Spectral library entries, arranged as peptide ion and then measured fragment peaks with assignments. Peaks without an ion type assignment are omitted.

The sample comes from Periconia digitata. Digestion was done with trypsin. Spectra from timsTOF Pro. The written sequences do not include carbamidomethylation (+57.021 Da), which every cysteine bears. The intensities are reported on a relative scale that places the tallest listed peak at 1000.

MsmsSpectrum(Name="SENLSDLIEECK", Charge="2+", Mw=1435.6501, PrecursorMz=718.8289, mz_array=[307.142, 331.119, 416.211, 418.176, 436.184, 444.206, 513.222, 531.238, 547.215, 565.222, 628.250, 678.309, 709.824, 741.331, 742.327, 759.347, 791.388, 872.432, 888.405, 906.418, 993.452, 1106.537, 1113.495, 1203.555, 1220.579, 1436.645], intensity_array=[29, 134, 28, 45, 75, 86, 40, 58, 44, 185, 34, 215, 97, 20, 60, 95, 133, 64, 19, 307, 1000, 159, 33, 34, 301, 251], label=["y2", "b3", "a4", "y3-H2O", "y3", "b4", "b5-H2O", "b5", "y4-H2O", "y4", "b6-H2O", "y5", "parent-H2O++", "b7-H2O", "b7-NH3", "b7", "y6", "b8", "y7-H2O", "y7", "y8", "y9", "b10-NH3", "y10-NH3", "y10", "parent"])
Chance of being right: 0.99

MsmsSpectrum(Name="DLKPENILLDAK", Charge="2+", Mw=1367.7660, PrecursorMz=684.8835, mz_array=[570.828, 786.464, 810.421, 915.507, 1012.564, 1151.619, 1253.725, 1368.767], intensity_array=[114, 43, 21, 19, 481, 29, 25, 1000], label=["y10++", "y7", "b7", "y8", "y9", "b10", "y11", "parent"])
Chance of being right: 0.99